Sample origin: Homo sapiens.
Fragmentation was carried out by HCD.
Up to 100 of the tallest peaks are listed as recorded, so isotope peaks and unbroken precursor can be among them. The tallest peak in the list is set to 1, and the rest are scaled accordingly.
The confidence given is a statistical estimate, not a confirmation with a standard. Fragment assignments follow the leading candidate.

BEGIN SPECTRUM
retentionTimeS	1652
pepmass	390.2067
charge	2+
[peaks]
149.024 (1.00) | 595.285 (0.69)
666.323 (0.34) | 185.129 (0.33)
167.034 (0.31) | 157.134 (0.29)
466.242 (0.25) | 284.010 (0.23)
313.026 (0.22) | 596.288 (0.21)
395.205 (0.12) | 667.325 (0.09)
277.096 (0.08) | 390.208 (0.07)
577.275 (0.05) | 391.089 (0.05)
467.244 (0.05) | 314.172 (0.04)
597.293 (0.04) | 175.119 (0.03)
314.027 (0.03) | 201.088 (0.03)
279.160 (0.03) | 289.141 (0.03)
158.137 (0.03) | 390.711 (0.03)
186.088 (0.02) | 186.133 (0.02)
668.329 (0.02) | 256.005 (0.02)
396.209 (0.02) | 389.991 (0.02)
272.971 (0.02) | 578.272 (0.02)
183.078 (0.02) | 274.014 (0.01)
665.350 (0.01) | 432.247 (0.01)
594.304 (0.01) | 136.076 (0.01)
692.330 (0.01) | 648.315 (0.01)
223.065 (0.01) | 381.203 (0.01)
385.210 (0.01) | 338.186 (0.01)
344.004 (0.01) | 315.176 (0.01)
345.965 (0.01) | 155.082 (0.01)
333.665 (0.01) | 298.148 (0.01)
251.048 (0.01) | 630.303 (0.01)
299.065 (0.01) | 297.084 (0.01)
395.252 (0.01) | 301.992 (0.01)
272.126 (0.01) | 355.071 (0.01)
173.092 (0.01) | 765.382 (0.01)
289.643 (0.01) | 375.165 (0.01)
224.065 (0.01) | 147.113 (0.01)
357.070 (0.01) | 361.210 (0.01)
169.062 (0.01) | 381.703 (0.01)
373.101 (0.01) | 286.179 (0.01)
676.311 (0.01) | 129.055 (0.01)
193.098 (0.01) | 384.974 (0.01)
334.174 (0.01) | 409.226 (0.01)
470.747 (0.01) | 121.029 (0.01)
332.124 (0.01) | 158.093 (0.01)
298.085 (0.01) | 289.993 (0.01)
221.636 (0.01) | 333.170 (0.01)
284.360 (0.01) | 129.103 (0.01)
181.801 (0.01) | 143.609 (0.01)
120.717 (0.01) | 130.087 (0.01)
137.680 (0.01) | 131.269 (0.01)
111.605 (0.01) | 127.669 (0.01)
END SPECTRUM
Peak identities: 136.076 is imm Y, 157.134 is a2, 158.093 is y1-NH3, 158.137 is a2 isotope, 173.092 is internal AQ(deam)-CO, 175.119 is y1, 185.129 is b2, 186.133 is b2 isotope, 201.088 is internal AQ(deam), 272.126 is internal AQ(deam)A, 286.179 is a3, 298.148 is y5^2, 314.172 is b3, 315.176 is b3 isotope, 333.665 is y6^2, 338.186 is y2, 381.203 is prec-H2O^2, 381.703 is prec-H2O^2 isotope, 385.210 is b4, 390.208 is prec^2, 390.711 is prec^2 isotope, 395.205 is y3, 396.209 is y3 isotope, 466.242 is y4, 467.244 is y4 isotope, 595.285 is y5, 596.288 is y5 isotope, 597.293 is y5 2nd isotope, 666.323 is y6, 667.325 is y6 isotope, 668.329 is y6 2nd isotope
Putative IDs: {"LAQ(deam)AGYR": 0.99}
Mods: deamidation on Q3
Matched intensity: 53%